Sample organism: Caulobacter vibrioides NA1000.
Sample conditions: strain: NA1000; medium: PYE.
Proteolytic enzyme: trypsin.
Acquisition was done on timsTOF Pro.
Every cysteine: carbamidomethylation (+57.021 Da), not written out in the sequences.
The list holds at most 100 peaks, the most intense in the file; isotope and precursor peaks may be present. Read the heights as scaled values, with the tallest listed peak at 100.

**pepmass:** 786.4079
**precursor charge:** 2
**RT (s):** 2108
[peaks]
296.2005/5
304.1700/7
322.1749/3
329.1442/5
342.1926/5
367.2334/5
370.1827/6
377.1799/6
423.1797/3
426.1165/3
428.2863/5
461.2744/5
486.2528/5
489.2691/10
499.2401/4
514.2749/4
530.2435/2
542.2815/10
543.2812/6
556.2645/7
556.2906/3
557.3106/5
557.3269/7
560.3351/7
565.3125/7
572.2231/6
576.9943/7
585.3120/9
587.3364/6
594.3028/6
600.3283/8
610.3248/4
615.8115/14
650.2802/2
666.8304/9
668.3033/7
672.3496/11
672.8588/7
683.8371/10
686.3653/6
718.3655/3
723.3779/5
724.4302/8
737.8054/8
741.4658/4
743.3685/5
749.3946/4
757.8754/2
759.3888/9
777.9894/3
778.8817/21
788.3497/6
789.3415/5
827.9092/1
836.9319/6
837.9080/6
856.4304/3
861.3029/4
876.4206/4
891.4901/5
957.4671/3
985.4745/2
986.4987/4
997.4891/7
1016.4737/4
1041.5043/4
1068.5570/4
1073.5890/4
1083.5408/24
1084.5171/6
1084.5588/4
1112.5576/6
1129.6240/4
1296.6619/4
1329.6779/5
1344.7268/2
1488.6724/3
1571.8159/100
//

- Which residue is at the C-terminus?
  K = lysine.

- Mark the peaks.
  557.3269 [y5]; 686.3653 [y6]; 986.4987 [y8]; 1083.5408 [y9]; 542.2815 [y9++]; 615.8115 [y10++]; 672.3496 [y11++]; 489.2691 [b4]; 749.3946 [b6]; 1112.5576 [b9]; 1296.6619 [b11]; 997.4891 [b8-H2O]; 499.2401 [b8-H2O++]; 461.2744 [a4]; 1571.8159 [p]

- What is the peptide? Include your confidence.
  EVIFPYHEPLAEK
P(correct): 99%